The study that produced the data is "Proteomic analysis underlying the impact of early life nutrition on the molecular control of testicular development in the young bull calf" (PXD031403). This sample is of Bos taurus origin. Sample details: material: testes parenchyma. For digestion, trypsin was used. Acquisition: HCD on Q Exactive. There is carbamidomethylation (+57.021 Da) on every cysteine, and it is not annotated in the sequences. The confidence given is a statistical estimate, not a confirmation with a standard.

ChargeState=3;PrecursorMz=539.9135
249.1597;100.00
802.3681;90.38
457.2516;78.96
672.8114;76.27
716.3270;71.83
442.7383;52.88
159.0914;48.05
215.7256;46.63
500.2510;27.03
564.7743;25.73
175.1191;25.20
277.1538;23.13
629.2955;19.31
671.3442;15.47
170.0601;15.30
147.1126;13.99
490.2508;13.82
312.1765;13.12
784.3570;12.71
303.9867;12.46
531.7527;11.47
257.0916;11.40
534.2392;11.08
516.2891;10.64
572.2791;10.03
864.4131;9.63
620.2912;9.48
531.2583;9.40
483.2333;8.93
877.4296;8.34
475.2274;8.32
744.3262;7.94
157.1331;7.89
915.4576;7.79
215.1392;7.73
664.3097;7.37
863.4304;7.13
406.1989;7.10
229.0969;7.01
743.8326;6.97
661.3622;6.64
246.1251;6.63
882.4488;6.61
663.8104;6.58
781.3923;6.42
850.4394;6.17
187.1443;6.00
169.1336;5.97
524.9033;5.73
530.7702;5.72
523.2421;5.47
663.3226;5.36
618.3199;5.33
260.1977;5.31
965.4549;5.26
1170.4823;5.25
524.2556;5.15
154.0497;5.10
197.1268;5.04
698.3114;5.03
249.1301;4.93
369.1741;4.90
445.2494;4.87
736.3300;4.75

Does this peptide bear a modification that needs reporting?
Negative.

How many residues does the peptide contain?
Number of residues: 15.

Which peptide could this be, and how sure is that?
1. WSSEEDGRPVAGGDR (almost certain, 99%)

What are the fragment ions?
W immonium 159.0914, y1+ 175.1191, a2+ 246.1251, y9++ 442.7383, y5+ 475.2274, y10++ 500.2510, precursor-NH3+++ 534.2392, y11++ 564.7743, y12-H2O++ 620.2912, y12++ 629.2955, y13-H2O++ 663.8104, y13-H2O++ isotope 664.3097, y7+ 671.3442, y13++ 672.8114, y14++ 716.3270
Another precursor seems to contribute: YIETDPANR, 2+, precursor 539.76. Ions: b2+ 277.1538, b3+ 406.1989, y4+ 457.2516, y5+ 572.2791, y7+ 802.3681, y8+ 915.4576